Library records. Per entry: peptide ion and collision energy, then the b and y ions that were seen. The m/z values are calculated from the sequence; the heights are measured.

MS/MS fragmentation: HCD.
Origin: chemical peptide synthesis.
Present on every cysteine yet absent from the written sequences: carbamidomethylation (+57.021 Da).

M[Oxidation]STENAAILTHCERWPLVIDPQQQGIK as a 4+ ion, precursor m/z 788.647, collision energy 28
[
147.113: 0.25 [y1]
235.075: 0.28 [b2]
260.197: 0.07 [y2]
317.218: 0.07 [y3]
399.727: 0.25 [y7^2+]
457.241: 0.07 [y8^2+]
573.336: 0.05 [y5]
593.282: 0.06 [b11^2+]
701.394: 0.11 [y6]
773.407: 0.21 [y19^3+]
785.380: 0.05 [b20^3+]
798.447: 1.00 [y7]
834.781: 0.09 [y21^3+]
839.475: 0.13 [y14^2+]
858.460: 0.10 [y22^3+]
896.474: 0.13 [y23^3+]
913.474: 0.31 [y8]
939.489: 0.17 [y24^3+]
973.171: 0.11 [y25^3+]
984.012: 0.12 [y16^2+]
1002.492: 0.23 [b26^3+]
1026.558: 0.23 [y9]
1052.542: 0.18 [y17^2+]
1103.065: 0.14 [y18^2+]
1125.626: 0.07 [y10]
1159.607: 0.14 [y19^2+]
]

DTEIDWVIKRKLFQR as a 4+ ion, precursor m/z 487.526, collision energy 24
[
175.119: 0.01 [y1]
217.082: 0.15 [b2]
346.124: 0.02 [b3]
363.573: 0.01 [y8^3+]
396.596: 0.01 [y9^3+]
424.267: 0.01 [y6^2+]
450.246: 0.01 [y3]
458.622: 0.10 [y10^3+]
488.314: 0.01 [y7^2+]
496.965: 0.18 [y11^3+]
534.659: 0.53 [y12^3+]
544.856: 0.05 [y8^2+]
563.330: 0.01 [y4]
574.235: 0.01 [b5]
577.674: 1.00 [y13^3+]
594.390: 0.04 [y9^2+]
611.356: 0.05 [y14^3+]
687.430: 0.03 [y10^2+]
691.425: 0.01 [y5]
744.944: 0.08 [y11^2+]
801.486: 0.01 [y12^2+]
]

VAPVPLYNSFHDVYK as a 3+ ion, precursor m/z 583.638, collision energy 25
[
147.113: 0.01 [y1]
171.113: 0.09 [b2]
268.166: 0.02 [b3]
310.176: 0.01 [y2]
367.234: 0.01 [b4]
409.245: 0.01 [y3]
524.271: 0.01 [y4]
586.772: 0.03 [y9^2+]
643.314: 0.02 [y10^2+]
661.330: 0.01 [y5]
691.841: 1.00 [y11^2+]
741.375: 0.04 [y12^2+]
789.901: 0.24 [y13^2+]
808.399: 0.01 [y6]
825.420: 0.03 [y14^2+]
895.431: 0.01 [y7]
1009.474: 0.02 [y8]
1172.537: 0.02 [y9]
1382.674: 0.03 [y11]
]

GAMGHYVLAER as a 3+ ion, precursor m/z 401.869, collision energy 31
[
129.066: 0.21 [b2]
175.119: 0.33 [y1]
188.103: 0.01 [y3^2+]
244.645: 0.01 [y4^2+]
304.162: 0.10 [y2]
375.199: 0.45 [y3]
444.240: 0.35 [y7^2+]
454.187: 0.02 [b5]
472.751: 0.19 [y8^2+]
488.283: 0.59 [y4]
538.271: 0.15 [y9^2+]
587.351: 0.66 [y5]
617.250: 0.05 [b6]
716.318: 0.04 [b7]
750.414: 1.00 [y6]
887.473: 0.03 [y7]
944.495: 0.07 [y8]
]

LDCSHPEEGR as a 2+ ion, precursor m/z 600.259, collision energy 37
[
175.119: 0.04 [y1]
229.118: 0.09 [b2]
232.140: 0.19 [y2]
361.183: 0.10 [y3]
362.672: 0.10 [y6^2+]
389.149: 0.04 [b3]
486.204: 0.10 [y8^2+]
490.226: 0.05 [y4]
543.717: 0.08 [y9^2+]
587.278: 1.00 [y5]
613.240: 0.04 [b5]
724.337: 0.13 [y6]
811.369: 0.14 [y7]
971.400: 0.05 [y8]
1086.427: 0.04 [y9]
]

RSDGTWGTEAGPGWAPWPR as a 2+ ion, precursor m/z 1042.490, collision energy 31
[
175.119: 0.12 [y1]
244.140: 0.05 [b2]
272.172: 0.17 [y2]
359.167: 1.00 [b3]
555.304: 0.15 [y4]
626.341: 0.07 [y5]
966.494: 0.08 [y8]
990.428: 0.14 [b9]
1023.516: 0.08 [y9]
1061.465: 0.06 [b10]
1094.553: 0.23 [y10]
1118.486: 0.06 [b11]
1381.665: 0.05 [y13]
1458.640: 0.06 [b14]
1529.677: 0.20 [b15]
1725.813: 0.46 [y16]
1812.809: 0.08 [b17]
1927.872: 0.05 [y18]
]

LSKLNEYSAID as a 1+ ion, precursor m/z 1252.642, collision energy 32
[
201.123: 0.18 [b2]
329.218: 0.44 [b3]
442.302: 1.00 [b4]
556.345: 0.50 [b5]
685.388: 0.60 [b6]
848.451: 0.39 [b7]
935.483: 0.22 [b8]
1006.520: 0.49 [b9]
1119.604: 0.27 [b10]
]

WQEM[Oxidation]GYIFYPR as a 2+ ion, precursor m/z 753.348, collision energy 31
[
175.119: 0.13 [y1]
272.172: 0.72 [y2]
315.145: 0.45 [b2]
435.235: 0.53 [y3]
444.188: 0.20 [b3]
582.303: 0.71 [y4]
591.223: 0.04 [b4]
695.388: 0.65 [y5]
811.308: 0.04 [b6]
858.451: 0.17 [y6]
915.472: 0.87 [y7]
1062.508: 0.35 [y8]
1191.550: 1.00 [y9]
1319.609: 0.15 [y10]
]

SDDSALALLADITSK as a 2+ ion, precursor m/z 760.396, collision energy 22
[
147.113: 0.06 [y1]
203.066: 0.06 [b2]
234.145: 0.14 [y2]
318.093: 0.10 [b3]
335.193: 0.30 [y3]
405.125: 0.09 [b4]
448.277: 0.12 [y4]
476.162: 0.39 [b5]
563.304: 0.45 [y5]
589.246: 0.54 [b6]
634.341: 0.85 [y6]
660.284: 0.47 [b7]
747.425: 0.95 [y7]
773.368: 0.52 [b8]
860.509: 0.92 [y8]
886.452: 0.43 [b9]
931.546: 1.00 [y9]
957.489: 0.23 [b10]
1044.630: 0.52 [y10]
1072.516: 0.08 [b11]
1115.667: 0.14 [y11]
1185.600: 0.07 [b12]
1202.699: 0.07 [y12]
1286.647: 0.06 [b13]
]

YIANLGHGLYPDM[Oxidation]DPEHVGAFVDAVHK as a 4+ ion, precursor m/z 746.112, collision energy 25
[
147.113: 0.02 [y1]
277.155: 0.31 [b2]
284.172: 0.04 [y2]
348.192: 0.04 [b3]
348.194: 0.04 [y10^3+]
385.203: 0.01 [b7^2+]
408.224: 0.01 [y7^2+]
413.714: 0.01 [b8^2+]
454.277: 0.03 [y4]
462.235: 0.02 [b4]
470.256: 0.03 [b9^2+]
551.788: 0.04 [b10^2+]
569.304: 0.03 [y5]
575.319: 0.03 [b5]
590.317: 0.02 [y11^2+]
600.314: 0.01 [b11^2+]
627.293: 0.29 [y17^3+]
647.293: 0.01 [b17^3+]
668.373: 0.02 [y6]
681.647: 0.04 [y18^3+]
703.365: 0.12 [y13^2+]
719.342: 0.01 [y19^3+]
738.349: 0.01 [y20^3+]
760.878: 0.02 [y14^2+]
784.036: 0.02 [y21^3+]
803.043: 0.04 [y22^3+]
815.441: 0.01 [y7]
826.421: 0.05 [b8]
834.396: 0.05 [y15^2+]
840.737: 0.02 [y23^3+]
878.752: 0.07 [y24^3+]
886.478: 0.01 [y8]
891.909: 0.03 [y16^2+]
902.431: 1.00 [y25^3+]
939.505: 0.09 [b9]
940.125: 0.07 [y26^3+]
940.436: 0.44 [y17^2+]
943.500: 0.06 [y9]
1021.967: 0.05 [y18^2+]
1042.568: 0.02 [y10]
1102.568: 0.11 [b10]
1107.020: 0.02 [y20^2+]
]

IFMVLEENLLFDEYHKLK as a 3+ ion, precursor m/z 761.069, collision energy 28
[
147.113: 0.09 [y1]
260.197: 0.09 [y2]
261.160: 0.71 [b2]
392.200: 0.23 [b3]
491.269: 0.09 [b4]
525.351: 0.04 [y4]
710.385: 0.04 [y11^2+]
733.395: 0.05 [b6]
774.906: 0.06 [y12^2+]
817.457: 0.06 [y6]
839.428: 0.33 [y13^2+]
895.970: 0.74 [y14^2+]
932.484: 0.16 [y7]
945.504: 0.46 [y15^2+]
1011.024: 1.00 [y16^2+]
1079.552: 0.20 [y8]
1084.558: 0.23 [y17^2+]
1192.636: 0.10 [y9]
]

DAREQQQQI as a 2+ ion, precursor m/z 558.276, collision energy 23
[
132.102: 0.07 [y1]
187.071: 0.04 [b2]
260.160: 0.29 [y2]
343.172: 0.10 [b3]
364.670: 0.13 [b6^2+]
388.219: 0.10 [y3]
428.699: 0.51 [b7^2+]
472.215: 0.07 [b4]
492.728: 1.00 [b8^2+]
516.278: 0.05 [y4]
600.274: 0.31 [b5]
644.336: 0.02 [y5]
728.332: 0.57 [b6]
773.379: 0.02 [y6]
856.391: 0.72 [b7]
929.480: 0.02 [y7]
984.449: 0.20 [b8]
]

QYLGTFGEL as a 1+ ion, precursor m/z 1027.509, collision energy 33
[
132.102: 0.10 [y1]
292.129: 1.00 [b2]
318.166: 0.23 [y3]
405.213: 0.73 [b3]
465.234: 0.17 [y4]
736.388: 0.16 [y7]
896.415: 0.13 [b8]
]